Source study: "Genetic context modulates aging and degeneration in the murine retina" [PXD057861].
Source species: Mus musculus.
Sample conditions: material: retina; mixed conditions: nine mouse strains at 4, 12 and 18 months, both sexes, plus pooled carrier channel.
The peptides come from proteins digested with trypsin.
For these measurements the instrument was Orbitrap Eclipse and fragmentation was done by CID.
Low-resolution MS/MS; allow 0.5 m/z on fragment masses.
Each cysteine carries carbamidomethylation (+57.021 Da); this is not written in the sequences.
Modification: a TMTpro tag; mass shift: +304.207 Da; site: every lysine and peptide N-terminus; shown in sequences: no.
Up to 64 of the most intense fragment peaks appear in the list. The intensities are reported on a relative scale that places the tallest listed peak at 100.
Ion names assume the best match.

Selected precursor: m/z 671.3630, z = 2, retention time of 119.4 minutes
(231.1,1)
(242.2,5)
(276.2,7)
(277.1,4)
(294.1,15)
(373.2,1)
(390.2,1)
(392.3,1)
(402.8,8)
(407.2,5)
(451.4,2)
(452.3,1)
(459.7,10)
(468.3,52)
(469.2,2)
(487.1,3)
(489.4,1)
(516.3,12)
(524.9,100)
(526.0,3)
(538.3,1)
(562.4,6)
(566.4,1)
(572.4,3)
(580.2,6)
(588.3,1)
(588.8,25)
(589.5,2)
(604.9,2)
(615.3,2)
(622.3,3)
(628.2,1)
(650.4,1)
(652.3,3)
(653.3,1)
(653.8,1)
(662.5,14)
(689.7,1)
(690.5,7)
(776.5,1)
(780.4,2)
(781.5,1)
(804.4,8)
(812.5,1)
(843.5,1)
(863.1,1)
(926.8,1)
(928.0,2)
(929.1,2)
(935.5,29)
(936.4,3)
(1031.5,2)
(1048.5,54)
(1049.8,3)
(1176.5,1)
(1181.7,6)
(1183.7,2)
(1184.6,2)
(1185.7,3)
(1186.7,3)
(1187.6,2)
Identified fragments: 294.1 -> y2+, 407.2 -> y3+, 652.3 -> y5+, 780.4 -> y6+, 562.4 -> b3+, 690.5 -> b4+, 804.4 -> b5+, 935.5 -> b6+, 1048.5 -> b7+, 276.2 -> y2-H2O+, 653.3 -> y5+ M+1, 781.5 -> y6+ M+1, 936.4 -> b6+ M+1
Peptide: SGIQNMLQF, very strong, 99%
PTMs: only the fixed ones
Chemical formula: C53[13C]7H97N13[15N]2O17S
Monoisotopic mass: 1340.7083 Da
Intensity explained: 32%
Bonds covered: 5 of 8
Protein's organism: Mus musculus
Observed mass: 1340.711 Da